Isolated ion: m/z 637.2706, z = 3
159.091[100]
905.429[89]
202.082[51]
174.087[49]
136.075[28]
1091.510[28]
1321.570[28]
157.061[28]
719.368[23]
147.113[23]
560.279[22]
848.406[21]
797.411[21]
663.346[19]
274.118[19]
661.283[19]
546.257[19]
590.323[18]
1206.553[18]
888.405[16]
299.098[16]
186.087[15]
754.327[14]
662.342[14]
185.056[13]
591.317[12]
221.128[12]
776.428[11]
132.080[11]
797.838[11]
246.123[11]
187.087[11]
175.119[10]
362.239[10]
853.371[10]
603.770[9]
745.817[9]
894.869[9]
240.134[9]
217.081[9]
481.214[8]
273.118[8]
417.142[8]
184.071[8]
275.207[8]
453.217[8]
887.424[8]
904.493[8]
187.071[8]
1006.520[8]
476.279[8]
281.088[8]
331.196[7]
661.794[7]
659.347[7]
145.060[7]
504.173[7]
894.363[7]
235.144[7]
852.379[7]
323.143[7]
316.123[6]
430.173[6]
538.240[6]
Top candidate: NSNSWDDWGEENNSKK (99%)
PTMs: none; Molecular formula: C79H112N24O32; Theoretical neutral mass: 1908.7874 Da; Bonds covered: 14 of 15; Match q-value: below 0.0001; Observed mass: 1908.790 Da; Order taken from the database: N1-S2
Explained peaks: {"147.11": "y1 +K", "275.21": "y2 +K", "362.24": "y3 +S", "476.28": "y4 +N", "590.32": "y5 +N", "719.37": "y6 +E", "848.41": "y7 +E", "905.43": "y8 +G", "453.22": "y8++", "1091.51": "y9 +W", "546.26": "y9++", "1206.55": "y10 +D", "603.77": "y10++", "1321.57": "y11 +D", "661.28": "y11++", "754.33": "y12++ +W", "797.84": "y13++ +S", "202.08": "b2 +NS", "316.12": "b3 +N", "887.42": "y8-H2O", "888.41": "y8-NH3", "745.82": "y12-NH3++", "184.07": "b2-H2O", "185.06": "b2-NH3", "299.10": "b3-NH3", "174.09": "a2", "187.07": "internal-GE", "246.12": "internal-SW-CO", "274.12": "internal-SW", "417.14": "internal-WDD", "504.17": "internal-SWDD", "159.09": "Imm-W"}

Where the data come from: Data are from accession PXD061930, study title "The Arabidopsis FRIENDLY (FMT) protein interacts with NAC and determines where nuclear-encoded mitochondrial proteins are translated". Material from Arabidopsis thaliana was analysed. The study asks which proteins are near the Arabidopsis FRIENDLY (FMT) protein during translation, using TurboID proximity labelling. Seedlings expressing Turbo-FMT or the Turbo-YFP control were labelled with biotin, with or without prior cycloheximide to block translation. Biotinylated proteins were purified and identified by LC-MS/MS. The sample: material: seedlings; time: 8 days growth, 6 h biotin labelling; medium: liquid medium; extract: streptavidin-purified biotinylated proteins, on-bead trypsin digest. Proteins were subjected to digestion with trypsin. MS instrument: Q Exactive Plus.